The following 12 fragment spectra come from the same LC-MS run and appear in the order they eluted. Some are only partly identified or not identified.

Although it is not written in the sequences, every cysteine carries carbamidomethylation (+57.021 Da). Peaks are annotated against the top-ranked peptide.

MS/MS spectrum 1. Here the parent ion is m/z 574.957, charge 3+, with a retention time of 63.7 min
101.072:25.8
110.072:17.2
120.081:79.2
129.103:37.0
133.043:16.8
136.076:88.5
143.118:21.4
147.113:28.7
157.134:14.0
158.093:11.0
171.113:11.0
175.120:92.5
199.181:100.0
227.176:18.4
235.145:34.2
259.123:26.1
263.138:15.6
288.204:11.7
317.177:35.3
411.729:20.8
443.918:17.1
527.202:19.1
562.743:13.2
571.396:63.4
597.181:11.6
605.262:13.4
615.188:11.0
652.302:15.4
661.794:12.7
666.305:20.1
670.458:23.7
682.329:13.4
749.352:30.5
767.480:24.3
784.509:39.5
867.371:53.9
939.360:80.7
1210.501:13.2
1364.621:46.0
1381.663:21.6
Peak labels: imm(Q) (101.072), internal GL-CO (143.118), y1-NH3 (158.093), internal GL (171.113), y1 (175.120), a2 (199.181), b2 (227.176), y2 (288.204), y5 (571.396), y6 (670.458), y13-H2O(2+) (682.329), y7-NH3 (767.480), y7 (784.509), b9 (939.360), y13 (1381.663)
Best candidate: LLDQGMAGDNVGLLLR + a calcium ion in place of two protons (+37.947 Da) (site open)
Estimated probability: 0.40

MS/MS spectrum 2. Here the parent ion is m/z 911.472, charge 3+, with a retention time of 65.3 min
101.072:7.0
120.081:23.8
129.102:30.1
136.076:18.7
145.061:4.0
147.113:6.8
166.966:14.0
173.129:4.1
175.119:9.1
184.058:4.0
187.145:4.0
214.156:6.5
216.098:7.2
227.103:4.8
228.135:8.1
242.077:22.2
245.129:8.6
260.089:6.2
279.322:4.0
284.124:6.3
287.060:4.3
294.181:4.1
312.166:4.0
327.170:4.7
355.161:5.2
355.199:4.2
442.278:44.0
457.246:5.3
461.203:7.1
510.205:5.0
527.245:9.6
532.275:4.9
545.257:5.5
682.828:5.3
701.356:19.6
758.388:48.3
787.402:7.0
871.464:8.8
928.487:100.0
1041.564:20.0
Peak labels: imm(Q) (101.072), imm(F) (120.081), a2 (145.061), y1 (175.119), internal VQ (228.135), b3-H2O (242.077), internal PF (245.129), b3 (260.089), y3-NH3 (312.166), b4-H2O (355.161), y4 (442.278), internal PFTD (461.203), b6-H2O (527.245), b6 (545.257), b14(2+) (682.828), y7 (701.356), y8 (758.388), y9 (871.464), y10 (928.487), y11 (1041.564)
Best candidate: N[+0.9840]GSITASSGKPFTDVVQIGIGGSDLGPR isolated at M+1
Estimated probability: 0.90

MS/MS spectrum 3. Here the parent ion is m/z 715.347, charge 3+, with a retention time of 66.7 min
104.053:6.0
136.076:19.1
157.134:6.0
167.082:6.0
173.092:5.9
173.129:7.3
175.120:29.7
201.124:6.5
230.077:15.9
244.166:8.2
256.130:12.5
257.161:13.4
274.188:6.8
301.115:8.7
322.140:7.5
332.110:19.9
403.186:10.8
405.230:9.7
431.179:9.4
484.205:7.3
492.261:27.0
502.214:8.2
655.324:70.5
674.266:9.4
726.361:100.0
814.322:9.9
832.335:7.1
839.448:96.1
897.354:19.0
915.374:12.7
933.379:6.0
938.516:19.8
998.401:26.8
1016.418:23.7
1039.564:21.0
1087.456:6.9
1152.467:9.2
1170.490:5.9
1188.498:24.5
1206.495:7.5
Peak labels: imm(M) (104.053), imm(Y) (136.076), internal TA (173.092), internal TV-CO (173.129), y1 (175.120), internal TV (201.124), internal GDG (230.077), y2-NH3 (257.161), y2 (274.188), internal AGDG (301.115), internal AYS (322.140), b3 (332.110), a4 (403.186), y3 (405.230), b4 (431.179), b5-H2O (484.205), y4 (492.261), b5 (502.214), y5 (655.324), b7 (674.266), y6 (726.361), b9-H2O (814.322), b9 (832.335), y7 (839.448), b10-H2O (915.374), b10 (933.379), y8 (938.516), b11-H2O (1016.418), y9 (1039.564), b12-H2O (1087.456), b13-H2O (1188.498)
Best candidate: TN[+0.9840]DVAGDGTTTATVLAYSMVR
Estimated probability: 0.95

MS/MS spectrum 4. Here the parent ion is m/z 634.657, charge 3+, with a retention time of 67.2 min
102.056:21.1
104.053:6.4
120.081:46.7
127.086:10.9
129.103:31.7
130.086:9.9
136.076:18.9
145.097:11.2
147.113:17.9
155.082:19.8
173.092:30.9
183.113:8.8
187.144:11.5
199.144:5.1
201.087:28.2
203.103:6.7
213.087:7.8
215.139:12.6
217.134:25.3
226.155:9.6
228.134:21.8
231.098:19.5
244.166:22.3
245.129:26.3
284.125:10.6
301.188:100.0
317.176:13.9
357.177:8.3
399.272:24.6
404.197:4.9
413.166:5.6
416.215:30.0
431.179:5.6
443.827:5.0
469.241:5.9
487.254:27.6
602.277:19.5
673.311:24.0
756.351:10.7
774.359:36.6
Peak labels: imm(E) (102.056), imm(F) (120.081), internal GP-CO (127.086), y1-H2O (129.103), y1-NH3 (130.086), y1 (147.113), internal GP (155.082), a2 (173.092), internal IT-CO (187.144), b2 (201.087), internal ET-CO (203.103), internal ET-H2O (213.087), internal IT (215.139), internal PF-CO (217.134), y2-H2O (226.155), internal IN (228.134), internal ET (231.098), y2 (244.166), internal PF (245.129), b3-H2O (284.125), y3 (301.188), internal EIN (357.177), b4-H2O (413.166), y4 (416.215), b4 (431.179), y5 (487.254), y6 (602.277), y7 (673.311), y8-H2O (756.351), y8 (774.359)
Best candidate: AETEINLPFITADAN[+0.9840]GPK
Estimated probability: 0.99

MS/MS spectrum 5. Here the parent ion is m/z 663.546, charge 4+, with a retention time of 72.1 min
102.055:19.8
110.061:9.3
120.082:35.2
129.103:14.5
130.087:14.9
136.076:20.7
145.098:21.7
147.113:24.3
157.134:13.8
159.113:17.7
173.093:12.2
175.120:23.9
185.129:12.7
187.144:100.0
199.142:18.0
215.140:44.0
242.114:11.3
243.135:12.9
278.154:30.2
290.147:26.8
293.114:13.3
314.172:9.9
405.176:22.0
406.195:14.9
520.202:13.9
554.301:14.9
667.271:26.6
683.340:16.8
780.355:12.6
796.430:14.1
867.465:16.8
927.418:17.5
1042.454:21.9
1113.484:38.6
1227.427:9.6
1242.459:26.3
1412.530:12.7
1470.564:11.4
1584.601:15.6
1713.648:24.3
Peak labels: imm(E) (102.055), imm(F) (120.082), y1-H2O (129.103), y1-NH3 (130.087), imm(Y) (136.076), a2 (145.098), y1 (147.113), b2 (173.093), b3-H2O (242.114), y2 (278.154), internal ALE (314.172), internal LEY (406.195), y4 (554.301), y5 (683.340), y6 (796.430), y7 (867.465), b13 (1242.459), b15 (1470.564), b16 (1584.601), b17 (1713.648)
Best candidate: ATSVGDEGGFAPDIDNEAALEYIMK with a calcium ion in place of two protons (+37.947 Da) (unlocalised)
Estimated probability: 0.40

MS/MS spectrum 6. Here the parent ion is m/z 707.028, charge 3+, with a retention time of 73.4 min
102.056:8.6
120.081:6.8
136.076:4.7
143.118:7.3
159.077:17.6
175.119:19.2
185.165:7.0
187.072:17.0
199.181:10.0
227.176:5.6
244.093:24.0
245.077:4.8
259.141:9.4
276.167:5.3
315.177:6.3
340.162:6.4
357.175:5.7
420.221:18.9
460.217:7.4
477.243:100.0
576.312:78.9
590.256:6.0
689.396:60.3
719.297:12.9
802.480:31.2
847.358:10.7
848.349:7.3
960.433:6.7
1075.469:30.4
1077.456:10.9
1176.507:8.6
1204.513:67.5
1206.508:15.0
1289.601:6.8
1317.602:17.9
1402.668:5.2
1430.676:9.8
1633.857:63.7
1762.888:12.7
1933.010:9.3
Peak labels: imm(E) (102.056), a2 (159.077), y1 (175.119), b2 (187.072), internal IL-CO (199.181), internal IL (227.176), b3 (244.093), internal DE (245.077), y2-NH3 (259.141), y2 (276.167), internal PNQ (340.162), b4 (357.175), y4 (420.221), y5-NH3 (460.217), y5 (477.243), y6 (576.312), y7 (689.396), b7 (719.297), y8 (802.480), b8 (847.358), b9 (960.433), b10 (1075.469), b11 (1204.513), a12 (1289.601), b12 (1317.602), b13 (1430.676), y16 (1762.888), y18 (1933.010)
Best candidate: DAGLEPNQIDEILLVGGSTR + a sodium ion in place of a proton (+21.982 Da) (site open)
Estimated probability: 0.90

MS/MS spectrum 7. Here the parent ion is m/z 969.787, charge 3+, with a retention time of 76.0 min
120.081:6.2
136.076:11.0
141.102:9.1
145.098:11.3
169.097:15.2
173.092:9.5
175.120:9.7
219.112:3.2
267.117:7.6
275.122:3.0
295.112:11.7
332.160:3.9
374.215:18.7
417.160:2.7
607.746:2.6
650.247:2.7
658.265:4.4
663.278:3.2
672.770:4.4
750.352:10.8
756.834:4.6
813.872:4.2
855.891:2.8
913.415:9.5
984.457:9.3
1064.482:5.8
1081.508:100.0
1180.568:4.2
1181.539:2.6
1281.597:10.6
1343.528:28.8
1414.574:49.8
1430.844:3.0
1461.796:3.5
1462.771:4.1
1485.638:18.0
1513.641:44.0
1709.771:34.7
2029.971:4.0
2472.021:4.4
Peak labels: imm(F) (120.081), imm(Y) (136.076), internal PA-CO (141.102), a2 (145.098), internal PA (169.097), b2 (173.092), y1 (175.120), internal PAY (332.160), y3 (374.215), b4 (417.160), y6 (750.352), y7 (913.415), y8 (984.457), y9-NH3 (1064.482), y9 (1081.508), y10 (1180.568), b12 (1343.528), b13 (1414.574), a14 (1485.638), b14 (1513.641), b16-H2O (1709.771)
Best candidate: TAEDYLGEPVTEAVITVPAYFNDAQR plus a calcium ion in place of two protons (+37.947 Da), site not determined
Estimated probability: 0.90

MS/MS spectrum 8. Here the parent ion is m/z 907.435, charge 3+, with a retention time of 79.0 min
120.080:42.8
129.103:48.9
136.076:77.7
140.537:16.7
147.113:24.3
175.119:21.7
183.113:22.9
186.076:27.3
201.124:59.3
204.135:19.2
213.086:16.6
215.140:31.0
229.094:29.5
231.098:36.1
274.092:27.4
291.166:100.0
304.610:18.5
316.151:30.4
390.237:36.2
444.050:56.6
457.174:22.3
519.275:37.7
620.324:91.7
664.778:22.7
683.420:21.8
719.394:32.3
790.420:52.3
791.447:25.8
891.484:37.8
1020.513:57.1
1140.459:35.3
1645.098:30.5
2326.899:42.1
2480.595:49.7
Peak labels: y1-H2O (129.103), y1 (147.113), internal SI-H2O (183.113), internal SI (201.124), y2 (204.135), internal ET-H2O (213.086), b3 (229.094), internal ET (231.098), y3 (291.166), internal ISD (316.151), y4 (390.237), b7 (457.174), y5 (519.275), y6 (620.324), y7 (719.394), y8 (790.420), y9 (891.484), y10 (1020.513), b17-H2O (1140.459)
Best candidate: NGGGGGGGGGGAGGNSSISDILETAVTEVSGK isolated at M+1
Estimated probability: 0.90

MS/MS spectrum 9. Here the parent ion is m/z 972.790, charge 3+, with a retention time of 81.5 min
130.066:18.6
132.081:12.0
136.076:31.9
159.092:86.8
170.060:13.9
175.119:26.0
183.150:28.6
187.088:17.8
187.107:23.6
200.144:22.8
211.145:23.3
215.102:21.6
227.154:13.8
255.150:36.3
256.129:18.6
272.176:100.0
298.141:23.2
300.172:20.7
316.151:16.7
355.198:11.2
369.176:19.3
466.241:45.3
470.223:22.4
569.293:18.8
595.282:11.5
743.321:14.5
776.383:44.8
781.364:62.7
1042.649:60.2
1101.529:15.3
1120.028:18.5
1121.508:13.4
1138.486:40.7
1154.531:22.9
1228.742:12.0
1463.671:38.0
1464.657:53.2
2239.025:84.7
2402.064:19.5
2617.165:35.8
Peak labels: imm(Y) (136.076), imm(W) (159.092), y1 (175.119), internal PI-CO (183.150), internal VS (187.107), internal PI (211.145), a2 (272.176), y5(2+) (298.141), b2 (300.172), y4 (466.241), y5 (595.282), y6 (781.364), y19(2+) (1120.028), y9 (1138.486), y12 (1463.671), y19 (2239.025), y20 (2402.064), y22 (2617.165)
Best candidate: WINTYPIVSIEDPLDQNDWEGYAR and a sodium ion in place of a proton (+21.982 Da), position not fixed by the fragments
Estimated probability: 0.40

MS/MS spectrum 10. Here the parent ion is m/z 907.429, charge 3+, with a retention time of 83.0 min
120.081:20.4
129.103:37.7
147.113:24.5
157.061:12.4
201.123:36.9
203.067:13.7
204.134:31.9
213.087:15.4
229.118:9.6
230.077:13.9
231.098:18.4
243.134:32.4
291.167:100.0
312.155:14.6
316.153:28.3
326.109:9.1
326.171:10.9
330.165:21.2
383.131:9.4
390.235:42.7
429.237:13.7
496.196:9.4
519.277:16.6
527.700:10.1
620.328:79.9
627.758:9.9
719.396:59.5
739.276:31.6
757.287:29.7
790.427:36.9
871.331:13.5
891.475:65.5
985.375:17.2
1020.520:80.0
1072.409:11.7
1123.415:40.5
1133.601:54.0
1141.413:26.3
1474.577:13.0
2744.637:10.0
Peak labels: y1-H2O (129.103), y1 (147.113), internal SI (201.123), internal SD (203.067), y2 (204.134), internal ET-H2O (213.087), internal DI (229.118), b3 (230.077), internal ET (231.098), internal LE (243.134), y3 (291.167), internal VTE-H2O (312.155), internal ISD (316.153), b5-H2O (326.109), internal VTE (330.165), b6-H2O (383.131), y4 (390.235), internal ISDI (429.237), y5 (519.277), y6 (620.328), y7 (719.396), b12-H2O (739.276), b12 (757.287), y8 (790.427), b14 (871.331), y9 (891.475), b15 (985.375), y10 (1020.520), b16 (1072.409), y11 (1133.601), b20 (1474.577)
Best candidate: N[+0.9840]GGGGGGGGGGAGGNSSISDILETAVTEVSGK
Estimated probability: 0.98

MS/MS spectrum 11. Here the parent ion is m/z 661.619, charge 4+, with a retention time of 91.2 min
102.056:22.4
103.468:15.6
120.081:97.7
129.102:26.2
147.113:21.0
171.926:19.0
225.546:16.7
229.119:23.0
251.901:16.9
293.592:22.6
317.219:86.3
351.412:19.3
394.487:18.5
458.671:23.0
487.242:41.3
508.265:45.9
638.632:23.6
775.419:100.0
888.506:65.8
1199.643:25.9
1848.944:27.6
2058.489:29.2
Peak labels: imm(E) (102.056), y1-H2O (129.102), y1 (147.113), internal DI (229.119), y3 (317.219), b8(2+) (508.265), y7 (775.419), y8 (888.506), b10 (1199.643)
Best candidate: RKEMLEDIAILTGGQVISEELGLK isolated at M+1
Estimated probability: 0.90

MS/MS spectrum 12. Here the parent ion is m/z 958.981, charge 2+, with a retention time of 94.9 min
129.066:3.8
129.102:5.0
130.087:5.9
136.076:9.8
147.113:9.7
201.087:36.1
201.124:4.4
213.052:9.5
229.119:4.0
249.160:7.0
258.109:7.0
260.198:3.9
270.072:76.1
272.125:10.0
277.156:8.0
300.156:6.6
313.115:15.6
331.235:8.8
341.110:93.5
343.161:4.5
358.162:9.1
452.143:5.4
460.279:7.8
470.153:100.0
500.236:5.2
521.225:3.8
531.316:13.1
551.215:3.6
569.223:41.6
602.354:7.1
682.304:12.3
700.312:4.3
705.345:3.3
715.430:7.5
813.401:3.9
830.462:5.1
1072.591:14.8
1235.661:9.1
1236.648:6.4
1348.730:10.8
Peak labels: internal GA (129.066), y1-H2O (129.102), y1-NH3 (130.087), imm(Y) (136.076), y1 (147.113), internal AE (201.087), internal EV-CO (201.124), b2 (213.052), internal EV (229.119), internal LY-CO (249.160), internal GAE (258.109), y2 (260.198), b3 (270.072), internal AAE (272.125), internal LY (277.156), internal AEV (300.156), a4 (313.115), y3 (331.235), b4 (341.110), internal AAEA (343.161), internal LED (358.162), b5-H2O (452.143), y4 (460.279), b5 (470.153), internal YLED (521.225), y5 (531.316), b6-H2O (551.215), b6 (569.223), y6 (602.354), b7 (682.304), y7 (715.430), y8 (830.462), y10 (1072.591), y11 (1235.661), y12 (1348.730)
Best candidate: DN[-17.0265]GAEVLYLEDLAAEAIK
Estimated probability: 0.75

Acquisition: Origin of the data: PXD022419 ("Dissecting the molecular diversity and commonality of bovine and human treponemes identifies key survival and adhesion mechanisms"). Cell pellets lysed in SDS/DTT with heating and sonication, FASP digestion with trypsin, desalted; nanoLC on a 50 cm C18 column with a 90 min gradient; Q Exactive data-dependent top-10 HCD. Sample details: material: cell pellet. Proteins were subjected to digestion with trypsin. What were the spectra measured on? Q Exactive.